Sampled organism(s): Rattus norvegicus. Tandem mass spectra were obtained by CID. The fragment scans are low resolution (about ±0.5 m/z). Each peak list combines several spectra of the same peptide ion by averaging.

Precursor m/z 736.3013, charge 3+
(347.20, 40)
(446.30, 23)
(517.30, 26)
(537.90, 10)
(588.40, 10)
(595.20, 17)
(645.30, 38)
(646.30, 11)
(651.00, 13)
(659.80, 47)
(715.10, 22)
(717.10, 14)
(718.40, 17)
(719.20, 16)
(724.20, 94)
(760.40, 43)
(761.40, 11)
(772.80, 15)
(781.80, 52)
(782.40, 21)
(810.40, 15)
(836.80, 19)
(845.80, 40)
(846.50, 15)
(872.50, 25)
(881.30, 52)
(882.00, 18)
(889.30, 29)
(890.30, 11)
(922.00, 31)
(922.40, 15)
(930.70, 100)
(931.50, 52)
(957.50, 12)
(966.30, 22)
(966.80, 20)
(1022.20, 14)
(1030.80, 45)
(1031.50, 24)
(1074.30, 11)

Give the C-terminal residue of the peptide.
K (lysine).

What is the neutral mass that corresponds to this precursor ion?
With 1.00728 as the proton mass, (m/z − 1.00728) × 3 = 2205.882 Da.

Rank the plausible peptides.
QEHYEEEEDEEDGAAVAEK
Reliability: 99%

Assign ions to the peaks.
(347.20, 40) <y3>
(446.30, 23) <y4>
(517.30, 26) <y5>
(537.90, 10) <b8²⁺>
(588.40, 10) <y6>
(595.20, 17) <b9²⁺>
(645.30, 38) <y7>
(646.30, 11) <y7 M+1>
(651.00, 13) <b10-H2O²⁺ or y17³⁺>
(659.80, 47) <b10²⁺>
(715.10, 22) <unassigned>
(717.10, 14) <unassigned>
(718.40, 17) <unassigned>
(719.20, 16) <unassigned>
(724.20, 94) <b11²⁺>
(760.40, 43) <y8>
(761.40, 11) <y8 M+1>
(772.80, 15) <b12-H2O²⁺>
(781.80, 52) <b12²⁺>
(782.40, 21) <unassigned>
(810.40, 15) <b13²⁺>
(836.80, 19) <b14-H2O²⁺>
(845.80, 40) <b14²⁺>
(846.50, 15) <unassigned>
(872.50, 25) <b15-H2O²⁺ or y9-NH3>
(881.30, 52) <b15²⁺>
(882.00, 18) <unassigned>
(889.30, 29) <y9>
(890.30, 11) <y9 M+1>
(922.00, 31) <b16-H2O²⁺>
(922.40, 15) <unassigned>
(930.70, 100) <b16²⁺>
(931.50, 52) <unassigned>
(957.50, 12) <b17-H2O²⁺>
(966.30, 22) <b17²⁺ or y17-H2O²⁺>
(966.80, 20) <unassigned>
(1022.20, 14) <unassigned>
(1030.80, 45) <b18²⁺>
(1031.50, 24) <unassigned>
(1074.30, 11) <b8>